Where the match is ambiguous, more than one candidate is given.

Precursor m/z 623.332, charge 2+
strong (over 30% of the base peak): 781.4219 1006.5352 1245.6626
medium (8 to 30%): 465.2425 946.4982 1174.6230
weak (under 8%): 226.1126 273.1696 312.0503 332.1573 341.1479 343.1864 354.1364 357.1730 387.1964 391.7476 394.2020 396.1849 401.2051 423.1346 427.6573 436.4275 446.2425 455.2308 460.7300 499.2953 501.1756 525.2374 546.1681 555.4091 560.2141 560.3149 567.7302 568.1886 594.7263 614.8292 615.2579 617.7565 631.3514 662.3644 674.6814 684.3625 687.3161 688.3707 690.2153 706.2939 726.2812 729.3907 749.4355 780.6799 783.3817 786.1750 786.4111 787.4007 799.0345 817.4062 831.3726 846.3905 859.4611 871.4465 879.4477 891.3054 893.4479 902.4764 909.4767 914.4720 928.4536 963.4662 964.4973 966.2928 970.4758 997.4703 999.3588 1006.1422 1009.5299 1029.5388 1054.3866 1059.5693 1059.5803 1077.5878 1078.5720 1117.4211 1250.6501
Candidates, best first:
#1 APAPQPPSLPDR [near certain, 99%]
Calculated mass: 1244.6513 Da
Matched intensity: 64%
Bonds covered: 7 of 11
Protein: Synaptopodin (SYNPO, Q8N3V7)
Organism: Homo sapiens
Identified fragments:
387.1964 → y3
446.2425 → y8-H2O^2
465.2425 → b5
614.8292 → p-NH3^2
684.3625 → y6
781.4219 → y7
859.4611 → b9
909.4767 → y8
1006.5352 → y9
1059.5693 → y10-H2O
1077.5878 → y10
1174.6230 → y11
1245.6626 → p

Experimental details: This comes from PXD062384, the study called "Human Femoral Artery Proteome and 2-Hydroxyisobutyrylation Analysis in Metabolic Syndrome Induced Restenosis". Species: Homo sapiens. Protease for the digest: trypsin. Measurements were performed with timsTOF Pro as the instrument. The software merged each recognised isotope cluster into one peak at charge 1.